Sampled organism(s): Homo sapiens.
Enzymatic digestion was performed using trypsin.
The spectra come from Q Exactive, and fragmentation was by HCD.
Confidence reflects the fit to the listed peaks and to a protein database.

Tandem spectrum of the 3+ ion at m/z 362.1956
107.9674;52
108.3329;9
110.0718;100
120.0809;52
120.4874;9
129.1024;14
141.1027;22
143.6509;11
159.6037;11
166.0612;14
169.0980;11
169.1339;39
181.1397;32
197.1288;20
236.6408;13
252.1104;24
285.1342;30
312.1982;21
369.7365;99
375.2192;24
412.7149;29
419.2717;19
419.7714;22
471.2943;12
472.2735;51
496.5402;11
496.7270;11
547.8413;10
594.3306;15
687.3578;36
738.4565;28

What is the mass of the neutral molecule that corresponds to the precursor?
Applying (m/z − 1.00728) × 3 yields 1083.565 Da.

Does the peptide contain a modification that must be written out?
Yes. On the peptide: a heavy SILAC label on R9.

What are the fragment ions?
y1 (181.1397) | y2++ (159.6037) | y3 (375.2192) | y4 (472.2735) | y4++ (236.6408) | y6 (687.3578) | y7++ (412.7149) | HN internal (252.1104) | FH internal (285.1342) | immonium H (110.0718) | immonium F (120.0809)

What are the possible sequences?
{"LFHNTPGHR(+6.02)": 0.99}

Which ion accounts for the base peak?
The peak at m/z 110.0718 is the ion immonium H, which here means the immonium ion of histidine.

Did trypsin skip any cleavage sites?
No, none.

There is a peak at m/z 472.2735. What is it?
Ion y4 is the peak at m/z 472.2735: the last 4 residues (PGHR), charge 1+.

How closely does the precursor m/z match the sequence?
Expected m/z 362.1963; deviation -1.8 ppm.